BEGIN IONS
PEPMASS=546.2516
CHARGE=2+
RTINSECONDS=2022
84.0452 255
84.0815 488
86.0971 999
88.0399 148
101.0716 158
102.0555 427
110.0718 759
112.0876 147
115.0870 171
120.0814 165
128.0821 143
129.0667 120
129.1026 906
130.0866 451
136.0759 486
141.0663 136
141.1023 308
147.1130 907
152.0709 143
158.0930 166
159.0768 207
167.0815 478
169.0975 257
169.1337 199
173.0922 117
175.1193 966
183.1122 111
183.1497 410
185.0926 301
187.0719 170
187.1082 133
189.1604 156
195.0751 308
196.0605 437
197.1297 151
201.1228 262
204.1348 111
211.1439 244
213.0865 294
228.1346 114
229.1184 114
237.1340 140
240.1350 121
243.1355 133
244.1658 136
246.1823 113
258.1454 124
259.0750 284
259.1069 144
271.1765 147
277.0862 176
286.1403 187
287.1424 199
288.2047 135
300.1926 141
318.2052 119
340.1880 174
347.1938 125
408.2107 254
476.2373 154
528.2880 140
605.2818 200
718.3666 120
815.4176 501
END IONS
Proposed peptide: EM[+15.9949]PLEEAEK
Match probability: 99%
Alternatives: none in contention
PTMs: oxidation on M2 | Formula: C45H74N10O19S | Share of listed intensity explained: 40% | Measured neutral mass: 1090.489 Da | Order not fixed by the main ion series: E1-M2, A7-E8
Ion assignments:
84.0452  immonium E-H2O
84.0815  immonium K-NH3
86.0971  immonium L/I
102.0555  a1
129.1026  y1-H2O
130.0866  y1-NH3
147.1130  y1
213.0865  b2-CH4SO
258.1454  y2-H2O
259.0750  b2-H2O
277.0862  b2
340.1880  int PLE
347.1938  y3
408.2107  y7^2
476.2373  y4
605.2818  y5
718.3666  y6
815.4176  y7

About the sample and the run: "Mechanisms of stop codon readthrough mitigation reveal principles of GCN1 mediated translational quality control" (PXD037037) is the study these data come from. Species in the dataset: Caenorhabditis elegans and Homo sapiens. The digest was prepared with trypsin. Fragmentation: HCD; instrument: Q Exactive HF.